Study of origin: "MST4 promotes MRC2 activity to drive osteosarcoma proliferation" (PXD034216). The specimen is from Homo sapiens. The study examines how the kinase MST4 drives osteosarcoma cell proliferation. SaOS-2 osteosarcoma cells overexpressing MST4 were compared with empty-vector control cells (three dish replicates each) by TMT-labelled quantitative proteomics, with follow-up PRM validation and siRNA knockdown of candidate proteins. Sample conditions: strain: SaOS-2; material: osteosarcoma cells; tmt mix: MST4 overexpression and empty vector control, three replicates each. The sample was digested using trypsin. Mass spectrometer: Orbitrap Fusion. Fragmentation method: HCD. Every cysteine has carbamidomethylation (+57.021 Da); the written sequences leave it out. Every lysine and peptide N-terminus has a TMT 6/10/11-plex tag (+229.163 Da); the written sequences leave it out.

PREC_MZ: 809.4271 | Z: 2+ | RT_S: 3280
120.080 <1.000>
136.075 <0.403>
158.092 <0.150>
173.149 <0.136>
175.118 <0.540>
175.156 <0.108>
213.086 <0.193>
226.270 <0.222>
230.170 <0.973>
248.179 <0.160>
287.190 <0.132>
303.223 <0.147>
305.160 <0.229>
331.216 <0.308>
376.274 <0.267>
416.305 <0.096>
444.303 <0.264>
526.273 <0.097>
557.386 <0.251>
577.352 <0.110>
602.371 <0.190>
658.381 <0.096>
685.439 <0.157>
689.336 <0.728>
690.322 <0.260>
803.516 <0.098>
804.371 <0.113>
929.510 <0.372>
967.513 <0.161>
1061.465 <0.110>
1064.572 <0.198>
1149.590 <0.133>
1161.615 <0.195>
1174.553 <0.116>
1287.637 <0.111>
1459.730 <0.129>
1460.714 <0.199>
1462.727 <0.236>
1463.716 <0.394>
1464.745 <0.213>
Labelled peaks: 120.080 immonium F | 230.170 cleaved tag | 689.336 y5 | 175.118 y1 | 136.075 immonium Y | 929.510 b6 | 331.216 b1 | 444.303 b2 | 557.386 b3 | 305.160 y2-NH3 | 685.439 b4 | 158.092 y1-NH3 | 303.223 a1 | 1149.590 b8 | 1174.553 y9 | 804.371 y6 | 1287.637 y10 | 1061.465 y8 | 526.273 y4 | 416.305 a2
Shortlist: {"TLLQEDYGFFR": 0.99}
Modifications: only the fixed ones; Precursor mass error: -0.3 ppm; Explained intensity: 63%; From protein: Solute carrier family 12 member 9 (SLC12A9, Q9BXP2); Residues: 327-337; Order not fixed by the main ion series: none